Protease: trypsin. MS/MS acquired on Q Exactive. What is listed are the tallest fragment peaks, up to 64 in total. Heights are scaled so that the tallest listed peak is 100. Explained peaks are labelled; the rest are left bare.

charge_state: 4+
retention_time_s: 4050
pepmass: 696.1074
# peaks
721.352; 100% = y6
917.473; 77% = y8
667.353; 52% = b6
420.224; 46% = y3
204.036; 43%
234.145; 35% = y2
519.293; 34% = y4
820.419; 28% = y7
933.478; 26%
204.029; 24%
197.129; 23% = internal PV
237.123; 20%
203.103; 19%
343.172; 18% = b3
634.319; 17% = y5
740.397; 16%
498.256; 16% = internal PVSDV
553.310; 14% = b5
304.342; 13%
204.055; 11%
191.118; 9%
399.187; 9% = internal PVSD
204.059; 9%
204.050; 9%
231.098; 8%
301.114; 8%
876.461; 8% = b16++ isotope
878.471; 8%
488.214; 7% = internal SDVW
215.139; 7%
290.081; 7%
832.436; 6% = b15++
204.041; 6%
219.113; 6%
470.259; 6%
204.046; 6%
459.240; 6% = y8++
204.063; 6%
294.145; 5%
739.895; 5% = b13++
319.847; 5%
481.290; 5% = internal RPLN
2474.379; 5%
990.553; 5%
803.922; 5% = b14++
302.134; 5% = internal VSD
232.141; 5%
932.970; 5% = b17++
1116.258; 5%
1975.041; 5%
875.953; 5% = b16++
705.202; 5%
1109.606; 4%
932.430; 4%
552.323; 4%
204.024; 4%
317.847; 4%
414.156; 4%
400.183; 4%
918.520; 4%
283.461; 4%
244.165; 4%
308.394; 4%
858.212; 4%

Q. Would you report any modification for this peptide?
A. No, none to report.

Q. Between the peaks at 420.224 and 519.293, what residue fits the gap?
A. Spacing 99.069 -> valine (V), residue mass 99.068.

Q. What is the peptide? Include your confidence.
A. DARPLNPNLRPAYQGSNPVSDVWSK
ID confidence: confident, 99%

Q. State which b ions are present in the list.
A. b3, b5, b6, b13, b14, b15, b16 and b17.

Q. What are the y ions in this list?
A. y2, y3, y4, y5, y6, y7 and y8.